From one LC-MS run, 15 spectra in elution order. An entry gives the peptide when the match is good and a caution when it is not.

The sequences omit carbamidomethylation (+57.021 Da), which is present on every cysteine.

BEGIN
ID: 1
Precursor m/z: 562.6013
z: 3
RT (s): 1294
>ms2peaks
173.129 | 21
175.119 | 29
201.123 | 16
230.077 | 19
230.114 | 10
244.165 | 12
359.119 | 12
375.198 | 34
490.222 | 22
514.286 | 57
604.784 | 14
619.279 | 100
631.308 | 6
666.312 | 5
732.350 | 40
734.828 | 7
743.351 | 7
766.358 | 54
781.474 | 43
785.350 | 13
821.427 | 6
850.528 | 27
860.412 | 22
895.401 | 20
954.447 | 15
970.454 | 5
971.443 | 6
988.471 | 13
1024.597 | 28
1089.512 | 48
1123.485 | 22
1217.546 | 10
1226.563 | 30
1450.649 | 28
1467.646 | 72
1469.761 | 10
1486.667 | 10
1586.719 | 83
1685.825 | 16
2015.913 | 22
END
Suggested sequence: VTQMHTQQIEDAER
How sure: very high, 99%
Identified fragments: y1 (175.119); y3 (375.198); y4 (490.222); y6 (732.350); y7 (860.412); y8 (988.471); y9 (1089.512); y10 (1226.563); y12^2+ (743.351); y13 (1586.719); b2 (201.123); b8 (954.447); y8-H2O (970.454); y8-NH3 (971.443); y10-H2O^2+ (604.784); y12-H2O (1467.646); y12-NH3^2+ (734.828); y13-NH3^2+ (785.350); a2 (173.129); internal-TQ (230.114)

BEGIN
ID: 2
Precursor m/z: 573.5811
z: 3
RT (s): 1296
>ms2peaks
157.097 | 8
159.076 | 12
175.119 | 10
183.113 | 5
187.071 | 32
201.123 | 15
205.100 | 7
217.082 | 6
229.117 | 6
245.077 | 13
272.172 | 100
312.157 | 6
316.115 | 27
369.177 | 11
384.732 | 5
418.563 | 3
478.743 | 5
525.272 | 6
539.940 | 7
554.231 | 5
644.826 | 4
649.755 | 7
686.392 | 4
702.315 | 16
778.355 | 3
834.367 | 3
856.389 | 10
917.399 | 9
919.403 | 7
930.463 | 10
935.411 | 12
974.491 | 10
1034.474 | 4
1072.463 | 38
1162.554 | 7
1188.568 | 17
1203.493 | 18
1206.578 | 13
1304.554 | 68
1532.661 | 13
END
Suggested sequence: ADEVTMSESSKTT[Phospho]PR
How sure: moderate, 80%
Runners-up: ADEVTMSESSKT[Phospho]TPR (very low, 15%)
Identified fragments under the best match: y1 (175.119); y2 (272.172); y4 (554.231); y7 (856.389); y9 (1072.463); y10 (1203.493); y11 (1304.554); y12^2+ (702.315); y13 (1532.661); b2 (187.071); b3 (316.115); y9-H3PO4 (974.491); y11-H3PO4 (1206.578); a2 (159.076); internal-VT-H2O (183.113); internal-VT (201.123); internal-SE (217.082); internal-EV (229.117); internal-DE (245.077)

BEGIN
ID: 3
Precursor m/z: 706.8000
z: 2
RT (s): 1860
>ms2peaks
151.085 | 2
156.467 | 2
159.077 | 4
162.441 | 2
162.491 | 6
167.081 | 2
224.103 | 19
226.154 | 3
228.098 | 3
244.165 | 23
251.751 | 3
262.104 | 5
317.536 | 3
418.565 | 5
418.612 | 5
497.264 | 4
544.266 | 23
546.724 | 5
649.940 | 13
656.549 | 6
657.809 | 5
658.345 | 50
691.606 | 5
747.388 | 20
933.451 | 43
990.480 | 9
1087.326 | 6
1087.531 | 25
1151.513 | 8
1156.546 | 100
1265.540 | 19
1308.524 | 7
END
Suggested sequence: SAS[Phospho]PGGESDSTLPK
How sure: high, 90%
Identified fragments: y2 (244.165); y7 (747.388); y9 (933.451); y10 (990.480); y11 (1087.531); y11^2+ (544.266); b2 (159.077); y2-H2O (226.154); y12-H3PO4 (1156.546); y13-NH3 (1308.524); b3-H3PO4 (228.098); precursor-H3PO4^2+ (657.809)

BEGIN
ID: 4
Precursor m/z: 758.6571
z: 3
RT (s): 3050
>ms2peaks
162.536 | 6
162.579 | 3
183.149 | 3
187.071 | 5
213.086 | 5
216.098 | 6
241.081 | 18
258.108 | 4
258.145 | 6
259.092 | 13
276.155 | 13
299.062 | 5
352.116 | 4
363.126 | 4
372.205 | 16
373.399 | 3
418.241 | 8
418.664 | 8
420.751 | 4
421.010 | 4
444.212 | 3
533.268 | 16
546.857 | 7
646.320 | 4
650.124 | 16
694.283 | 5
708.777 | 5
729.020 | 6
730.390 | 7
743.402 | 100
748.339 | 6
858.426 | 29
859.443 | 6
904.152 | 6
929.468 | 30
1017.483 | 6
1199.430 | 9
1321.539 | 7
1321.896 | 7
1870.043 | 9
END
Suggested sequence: KAEDEMS[Phospho]GTTSQADPIDATAR
How sure: very low, 30%
Runners-up: KAEDEMSGT[Phospho]TSQADPIDATAR (very low, 25%); KAEDEMSGTTS[Phospho]QADPIDATAR (very low, 20%); KAEDEMSGTT[Phospho]SQADPIDATAR (very low, 15%)
Identified fragments under the best match: y4 (418.241); y5 (533.268); y7 (743.402); y7^2+ (372.205); y8 (858.426); y9 (929.468); b4 (444.212); b13^2+ (708.777); b11-H2O (1199.430); internal-AD (187.071); internal-DP (213.086); internal-SQ (216.098)

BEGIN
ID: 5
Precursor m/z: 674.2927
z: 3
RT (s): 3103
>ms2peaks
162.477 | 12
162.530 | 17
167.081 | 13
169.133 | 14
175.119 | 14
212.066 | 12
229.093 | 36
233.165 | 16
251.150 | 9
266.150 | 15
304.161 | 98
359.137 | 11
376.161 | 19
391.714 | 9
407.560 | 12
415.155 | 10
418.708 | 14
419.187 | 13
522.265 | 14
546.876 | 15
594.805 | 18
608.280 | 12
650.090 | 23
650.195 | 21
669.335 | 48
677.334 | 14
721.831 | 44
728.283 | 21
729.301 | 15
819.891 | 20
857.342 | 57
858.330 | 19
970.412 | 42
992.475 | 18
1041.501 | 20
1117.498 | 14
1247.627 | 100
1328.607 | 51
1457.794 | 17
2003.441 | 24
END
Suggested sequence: QSS[Phospho]PVNSTENDIHIDER
How sure: moderate, 75%
Runners-up: QS[Phospho]SPVNSTENDIHIDER (very low, 20%)
Identified fragments under the best match: y1 (175.119); y2 (304.161); y3 (419.187); y5 (669.335); y6^2+ (391.714); y11 (1328.607); y12^2+ (721.831); y14^2+ (819.891)

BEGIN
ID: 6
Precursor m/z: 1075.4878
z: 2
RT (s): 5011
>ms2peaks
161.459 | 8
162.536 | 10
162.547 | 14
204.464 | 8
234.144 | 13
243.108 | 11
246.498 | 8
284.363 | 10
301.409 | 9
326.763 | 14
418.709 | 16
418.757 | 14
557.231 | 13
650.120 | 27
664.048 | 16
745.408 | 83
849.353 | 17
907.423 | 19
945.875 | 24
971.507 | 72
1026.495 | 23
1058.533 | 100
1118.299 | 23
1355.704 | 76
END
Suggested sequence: DAQNQAS[Phospho]PLSSPEPVSDISK
How sure: high, 90%
Identified fragments: y2 (234.144); y7 (745.408); y9 (971.507); y10 (1058.533); y13 (1355.704); b5 (557.231); b9-H3PO4 (907.423); precursor-H3PO4^2+ (1026.495); internal-QN (243.108)

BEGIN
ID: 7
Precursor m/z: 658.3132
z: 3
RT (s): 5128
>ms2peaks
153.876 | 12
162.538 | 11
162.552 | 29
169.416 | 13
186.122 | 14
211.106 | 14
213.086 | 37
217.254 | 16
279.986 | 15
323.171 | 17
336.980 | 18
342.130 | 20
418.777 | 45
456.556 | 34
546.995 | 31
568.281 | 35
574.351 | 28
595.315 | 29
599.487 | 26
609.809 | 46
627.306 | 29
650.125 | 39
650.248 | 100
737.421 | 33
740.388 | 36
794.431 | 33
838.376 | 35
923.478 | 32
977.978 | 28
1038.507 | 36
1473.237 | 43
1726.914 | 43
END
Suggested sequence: KS[Phospho]QSVDIPDEGYAGSLVK
How sure: low, 45%
Runners-up: KSQS[Phospho]VDIPDEGYAGSLVK (low, 40%)
Identified fragments under the best match: y6 (574.351); y7 (737.421); y8 (794.431); y9 (923.478); y10 (1038.507); y11^2+ (568.281); b7 (838.376); b6-H3PO4 (627.306); b7-H3PO4 (740.388); internal-PDE (342.130)

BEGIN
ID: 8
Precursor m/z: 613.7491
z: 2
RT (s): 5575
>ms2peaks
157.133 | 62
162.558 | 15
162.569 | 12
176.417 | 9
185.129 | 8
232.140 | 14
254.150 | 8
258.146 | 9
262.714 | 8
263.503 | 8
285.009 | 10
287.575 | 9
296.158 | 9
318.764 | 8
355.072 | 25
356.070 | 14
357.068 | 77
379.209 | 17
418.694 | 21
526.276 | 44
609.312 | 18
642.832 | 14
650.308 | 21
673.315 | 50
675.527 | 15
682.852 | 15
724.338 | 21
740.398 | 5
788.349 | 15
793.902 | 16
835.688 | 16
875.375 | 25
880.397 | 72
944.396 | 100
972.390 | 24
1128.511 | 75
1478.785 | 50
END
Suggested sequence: AIS[Phospho]SDM[Oxidation]FFGR
How sure: very high, 98%
Identified fragments: y2 (232.140); y3 (379.209); y4 (526.276); y5 (673.315); y6 (788.349); y7 (875.375); b2 (185.129); y5-CH4SO (609.312); y6-CH4SO (724.338); y8-H3PO4 (944.396); b3-H3PO4 (254.150); a2 (157.133)

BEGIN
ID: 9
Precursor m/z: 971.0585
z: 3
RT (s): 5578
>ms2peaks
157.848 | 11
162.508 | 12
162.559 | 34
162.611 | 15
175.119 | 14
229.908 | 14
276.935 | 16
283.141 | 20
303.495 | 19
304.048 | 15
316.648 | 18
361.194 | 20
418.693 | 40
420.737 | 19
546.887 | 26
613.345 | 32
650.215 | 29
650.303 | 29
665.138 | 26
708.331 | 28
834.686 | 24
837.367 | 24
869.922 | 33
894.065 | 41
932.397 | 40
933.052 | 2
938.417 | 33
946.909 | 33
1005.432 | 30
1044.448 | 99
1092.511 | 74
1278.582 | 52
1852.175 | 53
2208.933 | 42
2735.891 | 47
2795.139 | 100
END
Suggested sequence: [Gln->pyro-Glu]-QATQT[Phospho]GSSPHSS[Phospho]PSHSVSCTMPMPIR
How sure: very low, 20%
Runners-up: [Gln->pyro-Glu]-QATQTGSS[Phospho]PHSS[Phospho]PSHSVSCTMPMPIR (very low, 20%); [Gln->pyro-Glu]-QAT[Phospho]QTGSSPHSS[Phospho]PSHSVSCTMPMPIR (very low, 10%); [Gln->pyro-Glu]-QATQT[Phospho]GSSPHS[Phospho]SPSHSVSCTMPMPIR (very low, 10%)
Identified fragments under the best match: y1 (175.119); y5 (613.345); y9 (1092.511); y11 (1278.582); y12^2+ (708.331); y18^2+ (1044.448); b6 (650.215); precursor-H3PO4^3+ (938.417)

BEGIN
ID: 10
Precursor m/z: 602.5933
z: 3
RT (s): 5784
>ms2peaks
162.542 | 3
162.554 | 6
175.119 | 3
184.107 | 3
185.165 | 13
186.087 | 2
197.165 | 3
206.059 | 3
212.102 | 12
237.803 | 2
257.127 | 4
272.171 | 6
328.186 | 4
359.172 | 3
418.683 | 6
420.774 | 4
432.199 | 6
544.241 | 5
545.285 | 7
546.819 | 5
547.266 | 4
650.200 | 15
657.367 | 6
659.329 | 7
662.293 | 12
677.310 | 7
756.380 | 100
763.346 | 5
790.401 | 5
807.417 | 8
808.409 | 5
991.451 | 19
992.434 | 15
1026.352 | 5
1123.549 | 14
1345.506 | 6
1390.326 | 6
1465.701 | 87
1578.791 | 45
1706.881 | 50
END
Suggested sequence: AASFSSFS[Phospho]GQPNICPR
How sure: low, 40%
Runners-up: AASFSS[Phospho]FSGQPNICPR (very low, 25%); AAS[Phospho]FSSFSGQPNICPR (very low, 15%); AASFS[Phospho]SFSGQPNICPR (very low, 10%)
Identified fragments under the best match: y1 (175.119); y2 (272.171); y3 (432.199); y4 (545.285); y5 (659.329); y6 (756.380); b3-H2O (212.102); b4-H2O (359.172)

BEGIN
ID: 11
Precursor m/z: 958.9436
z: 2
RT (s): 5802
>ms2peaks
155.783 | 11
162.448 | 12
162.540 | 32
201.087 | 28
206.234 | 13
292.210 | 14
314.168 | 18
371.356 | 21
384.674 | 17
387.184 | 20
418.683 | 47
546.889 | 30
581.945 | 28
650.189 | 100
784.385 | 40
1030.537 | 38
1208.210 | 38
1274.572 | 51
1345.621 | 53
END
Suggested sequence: AELEEAEDFVHEEELK
How sure: high, 90%
Identified fragments: y6 (784.385); y8 (1030.537); y10 (1274.572); y11 (1345.621); b2 (201.087); b3 (314.168)

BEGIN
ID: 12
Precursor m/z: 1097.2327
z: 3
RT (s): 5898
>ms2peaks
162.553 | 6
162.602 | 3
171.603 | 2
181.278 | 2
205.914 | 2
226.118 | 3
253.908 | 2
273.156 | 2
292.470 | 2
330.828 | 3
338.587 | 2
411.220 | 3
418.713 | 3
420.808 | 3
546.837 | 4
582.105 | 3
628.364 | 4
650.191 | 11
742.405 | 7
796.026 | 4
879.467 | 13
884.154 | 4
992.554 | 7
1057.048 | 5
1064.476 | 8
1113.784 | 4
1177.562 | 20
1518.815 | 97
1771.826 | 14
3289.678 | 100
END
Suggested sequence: NSIVTS[Phospho]PKGNVPSPALEPQTTVIHNPVDGIK
How sure: low, 40%
Runners-up: NS[Phospho]IVTSPKGNVPSPALEPQTTVIHNPVDGIK (very low, 10%); NSIVT[Phospho]SPKGNVPSPALEPQTTVIHNPVDGIK (very low, 5%)
Identified fragments under the best match: y6 (628.364); y7 (742.405); y8 (879.467); y9 (992.554); y14 (1518.815); y20^2+ (1057.048); b11 (1177.562); precursor (3289.678); internal-PQ (226.118); internal-PALE (411.220)

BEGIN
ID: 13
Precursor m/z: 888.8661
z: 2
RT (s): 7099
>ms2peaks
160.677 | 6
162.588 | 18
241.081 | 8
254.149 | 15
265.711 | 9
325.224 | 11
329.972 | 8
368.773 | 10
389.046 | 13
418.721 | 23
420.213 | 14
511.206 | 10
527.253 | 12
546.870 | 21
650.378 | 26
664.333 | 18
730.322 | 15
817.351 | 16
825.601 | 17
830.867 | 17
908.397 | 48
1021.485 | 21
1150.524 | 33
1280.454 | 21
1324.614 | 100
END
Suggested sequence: TT[Phospho]TNEELEDMLESGK
How sure: very low, 30%
Runners-up: T[Phospho]TTNEELEDMLESGK (very low, 30%); TTT[Phospho]NEELEDMLESGK (very low, 25%)
Identified fragments under the best match: y4 (420.213); y6 (664.333); y8 (908.397); y9 (1021.485); y10 (1150.524)

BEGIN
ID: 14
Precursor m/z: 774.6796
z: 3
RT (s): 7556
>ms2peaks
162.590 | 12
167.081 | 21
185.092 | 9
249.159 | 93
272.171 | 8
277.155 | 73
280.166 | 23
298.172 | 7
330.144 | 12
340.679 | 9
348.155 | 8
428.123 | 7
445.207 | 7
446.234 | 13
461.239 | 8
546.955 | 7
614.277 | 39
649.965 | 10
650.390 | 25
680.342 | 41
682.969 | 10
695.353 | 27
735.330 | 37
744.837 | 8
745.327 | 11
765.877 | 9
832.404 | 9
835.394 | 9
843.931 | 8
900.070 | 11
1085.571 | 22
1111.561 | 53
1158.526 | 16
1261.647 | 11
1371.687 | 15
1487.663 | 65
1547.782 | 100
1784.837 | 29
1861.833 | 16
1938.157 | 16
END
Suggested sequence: YIYPSLPYS[Phospho]PITS[Phospho]PHSSPR
How sure: moderate, 70%
Runners-up: YIYPSLPYS[Phospho]PIT[Phospho]SPHSSPR (very low, 15%)
Identified fragments under the best match: y2 (272.171); y4 (446.234); y6 (680.342); y6^2+ (340.679); y10 (1158.526); b2 (277.155); y11-H3PO4^2+ (614.277); y13-H3PO4 (1487.663); y16-H3PO4 (1784.837); a2 (249.159); internal-PS-H2O (167.081); internal-PS (185.092); internal-YPS-H2O (330.144); internal-YPS (348.155); internal-PYS[Phospho] (428.123); internal-IYPS (461.239)

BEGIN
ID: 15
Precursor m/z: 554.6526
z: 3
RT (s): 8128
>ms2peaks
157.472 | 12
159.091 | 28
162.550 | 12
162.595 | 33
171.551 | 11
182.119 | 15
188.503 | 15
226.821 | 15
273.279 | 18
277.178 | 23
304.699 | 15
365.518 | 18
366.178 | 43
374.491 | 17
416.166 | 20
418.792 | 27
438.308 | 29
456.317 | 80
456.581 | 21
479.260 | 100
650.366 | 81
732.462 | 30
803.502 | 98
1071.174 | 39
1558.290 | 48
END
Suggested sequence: DHILPPWAIYPVIK
How sure: high, 90%
Identified fragments: y4 (456.317); y6 (732.462); y7 (803.502); b3 (366.178); b4 (479.260); y4-H2O (438.308); immonium W (159.091)

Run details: The sample comes from Carassius carassius. Brain tissue lysed, acetone-precipitated, reduced, alkylated and trypsin-digested; phosphopeptides enriched on TiO2; nano-LC C18 50 cm, 180 min gradient; Q Exactive data-dependent top-10 HCD, label-free quantitation. Sample details: material: brain; extract: phosphopeptides (TiO2 enrichment). Protease for the digest: trypsin. The experiment used Q Exactive as its mass spectrometer.